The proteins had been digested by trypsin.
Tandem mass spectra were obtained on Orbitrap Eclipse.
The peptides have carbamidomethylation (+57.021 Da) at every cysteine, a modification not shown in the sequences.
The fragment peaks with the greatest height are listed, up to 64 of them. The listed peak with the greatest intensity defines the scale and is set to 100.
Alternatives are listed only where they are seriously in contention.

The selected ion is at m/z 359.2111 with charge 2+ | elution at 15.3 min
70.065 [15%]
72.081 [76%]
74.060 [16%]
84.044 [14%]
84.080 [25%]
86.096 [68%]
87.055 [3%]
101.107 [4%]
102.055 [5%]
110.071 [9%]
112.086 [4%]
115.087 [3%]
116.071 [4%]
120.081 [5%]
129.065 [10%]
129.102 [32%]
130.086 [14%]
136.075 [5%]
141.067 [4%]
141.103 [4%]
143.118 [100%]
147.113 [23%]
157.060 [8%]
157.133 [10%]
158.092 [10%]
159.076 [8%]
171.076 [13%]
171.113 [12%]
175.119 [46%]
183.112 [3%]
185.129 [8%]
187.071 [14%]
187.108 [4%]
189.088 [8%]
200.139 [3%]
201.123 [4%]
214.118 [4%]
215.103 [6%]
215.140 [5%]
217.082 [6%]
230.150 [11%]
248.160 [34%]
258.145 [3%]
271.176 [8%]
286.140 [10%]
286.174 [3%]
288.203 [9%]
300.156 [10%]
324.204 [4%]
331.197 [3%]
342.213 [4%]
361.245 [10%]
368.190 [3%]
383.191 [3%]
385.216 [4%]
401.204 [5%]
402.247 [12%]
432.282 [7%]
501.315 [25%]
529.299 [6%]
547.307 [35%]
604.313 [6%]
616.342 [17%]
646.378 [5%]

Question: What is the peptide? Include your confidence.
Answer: AVDALTK
Match confidence: 99%

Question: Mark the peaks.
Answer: 72.081 -> imm V | 74.060 -> imm T | 84.080 -> imm K-NH3 | 86.096 -> imm L/I | 101.107 -> imm K | 129.102 -> y1-H2O | 130.086 -> y1-NH3 | 143.118 -> a2 | 147.113 -> y1 | 157.133 -> AL-CO internal | 159.076 -> DA-CO internal | 171.113 -> b2 | 185.129 -> AL internal | 187.071 -> DA internal | 187.108 -> VD-CO internal | 215.103 -> VD internal | 215.140 -> LT internal | 230.150 -> y2-H2O | 248.160 -> y2 | 258.145 -> a3 | 286.140 -> b3 | 286.174 -> ALT internal | 300.156 -> DAL internal | 361.245 -> y3 | 401.204 -> DALT internal | 432.282 -> y4 | 529.299 -> y5-H2O | 547.307 -> y5 | 646.378 -> y6

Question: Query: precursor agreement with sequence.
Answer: Using the theoretical m/z of 359.2107, one obtains an error of +1.1 ppm.

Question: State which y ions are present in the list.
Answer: y1, y2, y3, y4, y5 and y6.

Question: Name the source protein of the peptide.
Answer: U5 snRNP-associated subunit, putative (TGME49_205220, S8F2L2), residues 899 to 905.

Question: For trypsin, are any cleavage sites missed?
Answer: Zero missed sites.